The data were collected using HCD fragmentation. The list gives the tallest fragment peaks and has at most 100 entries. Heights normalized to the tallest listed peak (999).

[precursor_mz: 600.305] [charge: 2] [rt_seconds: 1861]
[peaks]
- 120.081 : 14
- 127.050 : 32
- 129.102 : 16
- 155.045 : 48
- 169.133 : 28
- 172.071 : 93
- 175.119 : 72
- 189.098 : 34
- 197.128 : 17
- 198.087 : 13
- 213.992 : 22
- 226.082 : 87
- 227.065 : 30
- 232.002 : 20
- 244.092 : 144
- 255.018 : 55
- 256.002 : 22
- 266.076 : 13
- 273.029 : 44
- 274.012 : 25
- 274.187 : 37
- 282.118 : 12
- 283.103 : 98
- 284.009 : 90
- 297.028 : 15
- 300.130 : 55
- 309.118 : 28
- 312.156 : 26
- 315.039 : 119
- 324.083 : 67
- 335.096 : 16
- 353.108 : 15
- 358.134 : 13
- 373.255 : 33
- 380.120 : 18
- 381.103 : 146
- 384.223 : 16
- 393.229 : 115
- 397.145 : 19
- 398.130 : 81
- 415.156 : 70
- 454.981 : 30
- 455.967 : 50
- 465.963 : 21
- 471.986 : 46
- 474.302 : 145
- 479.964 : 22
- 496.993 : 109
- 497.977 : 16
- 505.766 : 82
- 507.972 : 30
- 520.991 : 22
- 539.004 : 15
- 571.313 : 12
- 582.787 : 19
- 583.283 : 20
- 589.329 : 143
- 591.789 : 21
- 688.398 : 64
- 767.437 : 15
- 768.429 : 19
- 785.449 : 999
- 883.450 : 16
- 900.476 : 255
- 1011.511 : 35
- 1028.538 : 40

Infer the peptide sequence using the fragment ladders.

Taking the precursor at m/z 600.305 with its charge of 2+, we get a neutral mass of 1198.595 Da.

Start at 19.018 (water plus a proton) and follow the y series from the C-terminus:
y1 175.119: +156.101 = R
y2 274.187: +99.068 = V
y3 373.255: +99.068 = V
y4 474.302: +101.047 = T
y5 589.329: +115.027 = D
y6 688.398: +99.069 = V
y7 785.449: +97.051 = P
y8 900.476: +115.027 = D
y9 1028.538: +128.062 = Q
Subtract the last y ion from the whole peptide (MH+): 171.06 = a gap that may be G + N (this step gives no order)

The b ladder begins at 1.007 (a proton) and is read from the N-terminus:
b2 172.071: +171.064 = a gap that may be G + N (this step gives no order)
b3 300.130: +128.059 = Q
b4 415.156: +115.026 = D

These steps get as far as <gap 171.064>QDPVDTVVR, leaving the gaps open.

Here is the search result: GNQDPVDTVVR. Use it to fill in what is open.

GN accounts for the 171.064 gap (calc. 171.064).
Its calculated mass is 1198.594 Da, and the precursor gives 1198.595.

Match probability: 0.99
Fragment matches:
785.449	y7+
900.476	y8+
474.302	y4+
244.092	int QD
589.329	y5+
393.229	y7++
283.103	b3-NH3+
172.071	b2+
505.766	y9-H2O++
398.130	b4-NH3+
175.119	y1+
415.156	b4+
688.398	y6+
300.130	b3+
155.045	b2-NH3+
1028.538	y9+
274.187	y2+
1011.511	y9-NH3+
373.255	y3+
169.133	int PV-CO
312.156	int DPV
591.789	p-NH3++
768.429	y7-NH3+
397.145	b4-H2O+
197.128	int PV
384.223	y7-H2O++
883.450	y8-NH3+
767.437	y7-H2O+
358.134	int NQD
282.118	b3-H2O+
571.313	y5-H2O+